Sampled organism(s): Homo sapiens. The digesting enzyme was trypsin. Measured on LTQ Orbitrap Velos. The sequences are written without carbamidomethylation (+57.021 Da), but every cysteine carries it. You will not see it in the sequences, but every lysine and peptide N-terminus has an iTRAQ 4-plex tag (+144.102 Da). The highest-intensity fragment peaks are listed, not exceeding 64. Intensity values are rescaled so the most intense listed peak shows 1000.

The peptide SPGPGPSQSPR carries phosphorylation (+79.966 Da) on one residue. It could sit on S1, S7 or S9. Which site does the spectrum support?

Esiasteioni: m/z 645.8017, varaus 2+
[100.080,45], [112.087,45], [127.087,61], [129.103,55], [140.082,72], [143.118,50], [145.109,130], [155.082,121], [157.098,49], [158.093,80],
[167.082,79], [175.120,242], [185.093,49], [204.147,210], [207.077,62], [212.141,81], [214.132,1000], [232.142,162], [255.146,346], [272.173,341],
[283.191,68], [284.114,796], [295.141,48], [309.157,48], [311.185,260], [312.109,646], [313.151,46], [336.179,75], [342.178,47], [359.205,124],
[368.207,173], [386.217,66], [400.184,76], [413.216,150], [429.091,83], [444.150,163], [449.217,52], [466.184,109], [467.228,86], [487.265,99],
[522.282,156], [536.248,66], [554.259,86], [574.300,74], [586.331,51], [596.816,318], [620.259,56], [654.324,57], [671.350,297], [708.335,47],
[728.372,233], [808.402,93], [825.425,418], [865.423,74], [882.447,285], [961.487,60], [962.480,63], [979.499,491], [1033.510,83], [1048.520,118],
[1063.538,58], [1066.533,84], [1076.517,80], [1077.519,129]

Result: site S1, S[Phospho]PGPGPSQSPR. The site that agrees with b1 at 312.109, y8 at 825.425 and y10 at 979.499 is S1 and not S7. Placement on S1 fits b1 at 312.109, y8 at 825.425 and y10 at 979.499; placement on S9 does not.

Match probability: 99%
Annotation: [(112.087, "immonium R-NH3"), (127.087, "PG-CO internal"), (145.109, "whole tag"), (155.082, "PG internal"), (157.098, "PS-CO internal"), (158.093, "y1-NH3"), (167.082, "PS-H2O internal"), (175.120, "y1"), (185.093, "PS internal"), (255.146, "y2-NH3"), (272.173, "y2"), (284.114, "a1"), (295.141, "PSQ-H2O internal"), (309.157, "PGPG internal"), (311.185, "b2-H3PO4"), (312.109, "b1"), (313.151, "PSQ internal"), (336.179, "y6^2"), (342.178, "y3-NH3"), (359.205, "y3"), (368.207, "b3-H3PO4"), (400.184, "PSQS internal"), (413.216, "y8^2"), (466.184, "b3"), (467.228, "PGPSQ internal"), (487.265, "y4"), (522.282, "b5-H3PO4"), (554.259, "PGPSQS internal"), (574.300, "y5"), (596.816, "prec-H3PO4^2"), (620.259, "b5"), (654.324, "y6-NH3"), (671.350, "y6"), (728.372, "y7"), (808.402, "y8-NH3"), (825.425, "y8"), (865.423, "y9-NH3"), (882.447, "y9"), (961.487, "y10-H2O"), (962.480, "y10-NH3"), (979.499, "y10")]